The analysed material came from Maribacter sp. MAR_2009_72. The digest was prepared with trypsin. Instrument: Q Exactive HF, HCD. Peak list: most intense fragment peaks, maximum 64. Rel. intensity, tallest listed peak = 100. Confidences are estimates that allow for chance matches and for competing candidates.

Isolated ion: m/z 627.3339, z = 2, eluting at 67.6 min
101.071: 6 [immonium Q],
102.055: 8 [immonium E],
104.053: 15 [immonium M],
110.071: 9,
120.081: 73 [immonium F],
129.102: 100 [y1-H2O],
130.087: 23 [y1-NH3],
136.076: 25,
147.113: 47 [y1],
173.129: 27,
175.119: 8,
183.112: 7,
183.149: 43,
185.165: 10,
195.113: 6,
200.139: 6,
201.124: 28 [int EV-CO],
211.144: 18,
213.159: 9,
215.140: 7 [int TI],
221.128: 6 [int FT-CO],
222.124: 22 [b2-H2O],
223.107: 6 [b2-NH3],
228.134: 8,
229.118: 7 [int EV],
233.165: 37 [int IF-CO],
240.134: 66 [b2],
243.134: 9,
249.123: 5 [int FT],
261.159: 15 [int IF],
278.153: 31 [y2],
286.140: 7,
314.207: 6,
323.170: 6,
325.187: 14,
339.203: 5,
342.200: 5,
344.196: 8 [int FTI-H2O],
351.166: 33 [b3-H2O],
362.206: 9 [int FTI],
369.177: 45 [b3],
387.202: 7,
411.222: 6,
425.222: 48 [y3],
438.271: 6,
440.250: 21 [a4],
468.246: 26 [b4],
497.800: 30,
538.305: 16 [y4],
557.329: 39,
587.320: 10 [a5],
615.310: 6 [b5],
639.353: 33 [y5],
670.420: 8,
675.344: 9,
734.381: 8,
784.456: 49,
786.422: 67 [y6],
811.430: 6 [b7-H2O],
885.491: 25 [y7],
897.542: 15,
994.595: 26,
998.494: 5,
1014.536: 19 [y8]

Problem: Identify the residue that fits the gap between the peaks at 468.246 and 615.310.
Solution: The spacing comes out at 147.064. That corresponds to phenylalanine (F), residue mass 147.068.

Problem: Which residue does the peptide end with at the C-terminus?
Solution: Lysine (K).

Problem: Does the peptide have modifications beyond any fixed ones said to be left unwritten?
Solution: Yes: cyclisation to pyroglutamate on the N-terminus.

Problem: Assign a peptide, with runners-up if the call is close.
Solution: [Gln->pyro-Glu]-QKEVFTIFMK
Certainty: 99%

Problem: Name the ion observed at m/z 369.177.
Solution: The peak at m/z 369.177 belongs to b3, i.e. the first 3 residues (QKE), charge 1+.

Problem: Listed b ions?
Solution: b2, b3, b4 and b5.

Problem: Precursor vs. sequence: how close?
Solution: The error is +0.5 ppm relative to the theoretical m/z of 627.3336.